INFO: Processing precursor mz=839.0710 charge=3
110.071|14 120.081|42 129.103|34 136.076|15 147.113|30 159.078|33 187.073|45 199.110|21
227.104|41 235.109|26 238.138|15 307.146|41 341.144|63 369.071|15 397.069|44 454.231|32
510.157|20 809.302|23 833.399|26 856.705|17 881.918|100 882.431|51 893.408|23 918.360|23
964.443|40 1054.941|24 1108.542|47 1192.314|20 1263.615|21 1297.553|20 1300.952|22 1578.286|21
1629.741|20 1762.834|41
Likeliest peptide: DAIPENLPPLTAD[Carbamidomethyl]FAEDKDVC[Carbamidomethyl]K
Reliability: less likely, 35%
Lower-ranked matches: none of these [more likely than not, 65%]
Peak identities: 120.08 imm. F, 129.10 y1-H2O, 147.11 y1, 159.08 a2, 187.07 b2, 199.11 int PE-CO, 227.10 int PE, 307.15 y2, 454.23 int IPEN, 833.40 y14^2, 881.92 y15^2, 893.41 y7, 964.44 y8, 1108.54 y19^2, 1762.83 y15

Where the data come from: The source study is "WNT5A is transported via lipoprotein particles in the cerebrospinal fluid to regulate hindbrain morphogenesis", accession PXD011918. In terms of species, the sample is from Rattus norvegicus. Proteolysis was carried out with trypsin. Recorded on LTQ Orbitrap Elite.